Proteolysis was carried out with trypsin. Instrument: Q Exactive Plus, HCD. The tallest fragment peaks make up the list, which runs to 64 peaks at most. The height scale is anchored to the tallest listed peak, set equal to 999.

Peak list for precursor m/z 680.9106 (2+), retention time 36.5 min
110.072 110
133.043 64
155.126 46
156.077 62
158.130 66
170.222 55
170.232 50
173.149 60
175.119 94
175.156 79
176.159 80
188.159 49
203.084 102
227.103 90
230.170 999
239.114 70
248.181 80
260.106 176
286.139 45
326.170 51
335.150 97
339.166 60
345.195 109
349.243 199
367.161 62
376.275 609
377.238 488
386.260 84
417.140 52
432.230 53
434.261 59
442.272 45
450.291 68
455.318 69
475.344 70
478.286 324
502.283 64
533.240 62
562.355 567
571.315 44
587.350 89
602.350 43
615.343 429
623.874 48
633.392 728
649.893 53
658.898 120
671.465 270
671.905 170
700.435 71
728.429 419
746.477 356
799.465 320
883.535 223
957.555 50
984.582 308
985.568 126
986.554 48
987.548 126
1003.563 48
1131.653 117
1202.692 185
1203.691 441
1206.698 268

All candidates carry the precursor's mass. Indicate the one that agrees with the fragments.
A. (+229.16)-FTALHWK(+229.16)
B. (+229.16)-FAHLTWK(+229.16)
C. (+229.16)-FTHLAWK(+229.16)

C fits best.

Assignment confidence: 99%
Matched peaks:
| m/z | ion |
|---|---|
| 230.170 | whole tag |
| 633.392 | y(3)+ |
| 376.275 | y(1)+ |
| 562.355 | y(2)+ |
| 377.238 | b(1)+ |
| 615.343 | b(3)+ |
| 728.429 | b(4)+ |
| 746.477 | y(4)+ |
| 478.286 | b(2)+ |
| 799.465 | b(5)+ |
| 984.582 | y(6)+ |
| 883.535 | y(5)+ |
| 349.243 | a(1)+ |
| 671.905 | prec-H2O++ |
| 110.072 | imm H |
| 587.350 | a(3)+ |
| 700.435 | a(4)+ |
| 239.114 | internal TH |
| 450.291 | a(2)+ |
| 442.272 | y(5)++ |